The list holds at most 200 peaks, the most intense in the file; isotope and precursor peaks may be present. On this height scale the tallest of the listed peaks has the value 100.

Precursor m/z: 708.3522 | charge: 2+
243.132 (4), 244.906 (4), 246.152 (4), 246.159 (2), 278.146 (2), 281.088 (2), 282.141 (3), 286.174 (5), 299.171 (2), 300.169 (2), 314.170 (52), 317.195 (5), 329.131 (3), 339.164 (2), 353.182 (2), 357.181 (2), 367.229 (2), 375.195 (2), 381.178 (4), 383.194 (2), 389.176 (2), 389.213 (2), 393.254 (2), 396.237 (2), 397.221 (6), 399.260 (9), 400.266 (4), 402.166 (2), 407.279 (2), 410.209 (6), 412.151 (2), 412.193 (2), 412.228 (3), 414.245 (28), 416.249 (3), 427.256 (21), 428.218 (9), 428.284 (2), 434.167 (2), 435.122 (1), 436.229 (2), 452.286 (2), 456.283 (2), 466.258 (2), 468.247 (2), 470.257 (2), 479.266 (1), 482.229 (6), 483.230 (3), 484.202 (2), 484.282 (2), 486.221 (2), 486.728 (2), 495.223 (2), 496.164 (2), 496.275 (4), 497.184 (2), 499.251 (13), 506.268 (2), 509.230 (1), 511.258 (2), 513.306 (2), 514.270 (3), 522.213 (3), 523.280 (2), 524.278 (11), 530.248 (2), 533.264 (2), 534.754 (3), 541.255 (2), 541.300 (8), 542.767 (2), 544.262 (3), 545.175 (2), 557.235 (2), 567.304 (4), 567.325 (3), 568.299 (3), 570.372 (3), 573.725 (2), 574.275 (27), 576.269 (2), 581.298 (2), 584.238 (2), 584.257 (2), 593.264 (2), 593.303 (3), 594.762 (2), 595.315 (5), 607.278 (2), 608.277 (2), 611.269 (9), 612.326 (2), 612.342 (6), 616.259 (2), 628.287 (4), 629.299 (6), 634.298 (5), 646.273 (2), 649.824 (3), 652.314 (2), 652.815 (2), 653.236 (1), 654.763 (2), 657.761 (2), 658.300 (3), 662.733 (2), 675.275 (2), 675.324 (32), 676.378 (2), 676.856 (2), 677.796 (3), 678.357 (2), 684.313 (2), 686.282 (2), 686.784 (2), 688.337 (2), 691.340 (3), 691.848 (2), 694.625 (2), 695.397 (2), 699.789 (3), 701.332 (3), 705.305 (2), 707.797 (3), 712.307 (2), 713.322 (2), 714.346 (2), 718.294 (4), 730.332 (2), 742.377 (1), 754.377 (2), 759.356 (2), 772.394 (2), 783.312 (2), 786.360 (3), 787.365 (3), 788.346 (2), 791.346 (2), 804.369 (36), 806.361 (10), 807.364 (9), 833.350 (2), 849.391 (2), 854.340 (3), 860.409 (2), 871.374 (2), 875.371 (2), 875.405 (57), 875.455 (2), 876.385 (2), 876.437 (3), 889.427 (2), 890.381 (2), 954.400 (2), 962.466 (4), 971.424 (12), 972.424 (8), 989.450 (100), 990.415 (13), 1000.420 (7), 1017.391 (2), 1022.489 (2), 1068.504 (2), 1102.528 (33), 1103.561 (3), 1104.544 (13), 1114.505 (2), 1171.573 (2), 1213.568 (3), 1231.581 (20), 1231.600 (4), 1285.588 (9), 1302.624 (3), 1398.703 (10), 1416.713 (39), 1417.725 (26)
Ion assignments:
- y2, 246.15
- y3, 317.20
- y4, 414.25
- y5, 574.28
- y6, 675.32
- y7, 804.37
- y8, 875.41
- y9, 989.45
- y9++, 495.22
- y10, 1102.53
- y11, 1231.58
- y12, 1302.62
- b3, 314.17
- b4, 427.26
- b5, 541.30
- b6, 612.34
- y3-NH3, 300.17
- y4-H2O, 396.24
- y4-NH3, 397.22
- y6-NH3, 658.30
- y7-H2O, 786.36
- y9-H2O, 971.42
- y9-H2O++, 486.22
- y10-H2O++, 542.77
- y11-H2O, 1213.57
- y11-H2O++, 607.28
- y12-NH3, 1285.59
- b5-H2O, 523.28
- b5-NH3, 524.28
- b6-NH3, 595.32
- a3, 286.17
- a4, 399.26
- a5, 513.31
- internal EI, 243.13
- internal INA, 299.17
- internal C(cam)PA, 329.13
- internal AEIN, 428.22
- a4 isotope, 400.27
- y9-H2O++ isotope, 486.73
- y9-H2O isotope, 972.42
Proposed peptide: IAEINAETC(cam)PAAR
Probability: 99%
Mods: carbamidomethylation on C9 | Calculated monoisotopic mass: 1414.6875 Da | Precursor error: +1.7 ppm | Intensity explained: 55% | Backbone bonds with an ion: 11 of 12 | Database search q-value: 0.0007 | From protein: 3-methylmercaptopropionyl-CoA ligase (CCNA_00970, A0A0H3C895) | Protein positions: 900-912 | Species: Caulobacter vibrioides | Neutral mass: 1414.690 Da | Residues the ladder does not order: A12-R13

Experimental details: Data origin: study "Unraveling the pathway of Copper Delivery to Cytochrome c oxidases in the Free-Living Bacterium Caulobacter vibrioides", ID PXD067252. Source organism: Caulobacter vibrioides NA1000. Experimental condition: strain: NA1000; material: whole cells. The peptides result from digestion with trypsin. The instrument in this experiment was timsTOF Pro.